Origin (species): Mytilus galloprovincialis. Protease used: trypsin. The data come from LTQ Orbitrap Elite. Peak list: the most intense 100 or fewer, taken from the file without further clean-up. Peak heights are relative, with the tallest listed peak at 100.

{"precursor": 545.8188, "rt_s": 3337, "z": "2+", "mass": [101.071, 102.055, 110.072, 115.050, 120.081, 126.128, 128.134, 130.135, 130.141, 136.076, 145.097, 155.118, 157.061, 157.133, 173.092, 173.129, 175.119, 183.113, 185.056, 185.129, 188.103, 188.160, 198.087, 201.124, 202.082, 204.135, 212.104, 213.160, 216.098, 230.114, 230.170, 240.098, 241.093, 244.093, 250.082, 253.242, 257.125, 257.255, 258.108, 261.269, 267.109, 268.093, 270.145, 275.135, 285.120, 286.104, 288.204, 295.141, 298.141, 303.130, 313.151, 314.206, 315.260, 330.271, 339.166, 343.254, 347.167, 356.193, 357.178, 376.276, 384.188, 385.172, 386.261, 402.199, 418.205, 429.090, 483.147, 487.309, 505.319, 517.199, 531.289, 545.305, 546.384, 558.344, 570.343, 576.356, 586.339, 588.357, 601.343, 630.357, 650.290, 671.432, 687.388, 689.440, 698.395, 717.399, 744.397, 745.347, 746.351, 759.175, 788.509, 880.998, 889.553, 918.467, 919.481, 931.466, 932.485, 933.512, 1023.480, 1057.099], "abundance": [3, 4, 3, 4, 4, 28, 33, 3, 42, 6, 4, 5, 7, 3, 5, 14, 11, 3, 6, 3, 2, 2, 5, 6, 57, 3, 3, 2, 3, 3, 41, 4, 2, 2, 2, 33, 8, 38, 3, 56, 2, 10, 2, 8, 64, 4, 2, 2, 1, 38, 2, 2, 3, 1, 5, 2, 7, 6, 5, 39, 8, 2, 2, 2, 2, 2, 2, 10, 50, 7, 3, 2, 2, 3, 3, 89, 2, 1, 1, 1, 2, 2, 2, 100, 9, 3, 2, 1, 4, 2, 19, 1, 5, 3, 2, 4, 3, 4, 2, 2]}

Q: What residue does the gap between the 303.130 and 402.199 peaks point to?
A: The spacing of 99.069 matches valine (V), whose residue mass is 99.068.

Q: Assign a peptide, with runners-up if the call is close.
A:
1) SNTVLAEK(tmt), probability 99%

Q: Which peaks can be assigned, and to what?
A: y1 at 376.276, y2 at 505.319, y3 at 576.356, y4 at 689.440, y5 at 788.509, y6 at 889.553, b2 at 202.082, b3 at 303.130, b4 at 402.199, y2-H2O at 487.309, y3-H2O at 558.344, y4-H2O at 671.432, b2-NH3 at 185.056, b3-H2O at 285.120, b3-NH3 at 286.104, b4-H2O at 384.188, b4-NH3 at 385.172, a3 at 275.135, internal-LA-CO at 157.133, internal-TV-CO at 173.129, internal-TV-H2O at 183.113, internal-LA at 185.129, internal-NT-CO at 188.103, internal-NT-H2O at 198.087, internal-TV at 201.124, internal-VL at 213.160, internal-NT at 216.098, internal-TVL at 314.206, Imm-E at 102.055, whole tag at 230.170, reporter ion at 126.128, reporter ion at 128.134, reporter ion at 130.135, reporter ion at 130.141

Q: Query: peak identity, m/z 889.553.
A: The ion at m/z 889.553 is y6, corresponding to the last 6 residues (TVLAEK), charge 1+.

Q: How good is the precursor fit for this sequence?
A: The calculated value is m/z 545.8189, and the resulting error is -0.2 ppm.

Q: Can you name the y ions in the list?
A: y1, y2, y3, y4, y5 and y6.